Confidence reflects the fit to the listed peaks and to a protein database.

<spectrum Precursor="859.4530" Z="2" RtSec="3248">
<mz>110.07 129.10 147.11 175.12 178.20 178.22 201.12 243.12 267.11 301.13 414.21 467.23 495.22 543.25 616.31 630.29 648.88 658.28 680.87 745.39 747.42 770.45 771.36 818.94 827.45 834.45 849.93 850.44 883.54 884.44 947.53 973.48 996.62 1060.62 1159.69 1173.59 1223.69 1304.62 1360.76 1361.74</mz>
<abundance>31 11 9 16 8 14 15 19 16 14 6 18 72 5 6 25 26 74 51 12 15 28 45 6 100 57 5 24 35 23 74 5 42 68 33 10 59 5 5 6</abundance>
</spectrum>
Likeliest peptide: DIEHYILSVM(ox)NIVR (firm)
Mods: oxidation on M10
Chemical formula: C76H124N20O23S
Calculated monoisotopic mass: 1716.8869 Da
Backbone bonds with an ion: 8 of 13
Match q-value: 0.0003
Measured neutral mass: 1716.891 Da
Order taken from the database: D1-I2, V9-V13
Fragment assignments:
175.12	y1
747.42	y6
834.45	y7
947.53	y8
1060.62	y9
1223.69	y10
1360.76	y11
680.87	y11 2+
745.39	y12 2+
495.22	b4
658.28	b5
771.36	b6
884.44	b7
770.45	y7-CH4SO
883.54	y8-CH4SO
996.62	y9-CH4SO
1159.69	y10-CH4SO
648.88	y11-CH4SO 2+
201.12	a2
467.23	a4
630.29	a5
827.45	precursor-CH4SO 2+
850.44	precursor-H2O 2+
267.11	internal EH
301.13	internal HY
414.21	internal HYI
543.25	internal IEHY
110.07	imm H
1361.74	y11 isotope

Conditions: The peptide ions were fragmented by HCD; the mass spectrometer was Orbitrap Fusion ETD. The sample consists of synthetic peptides.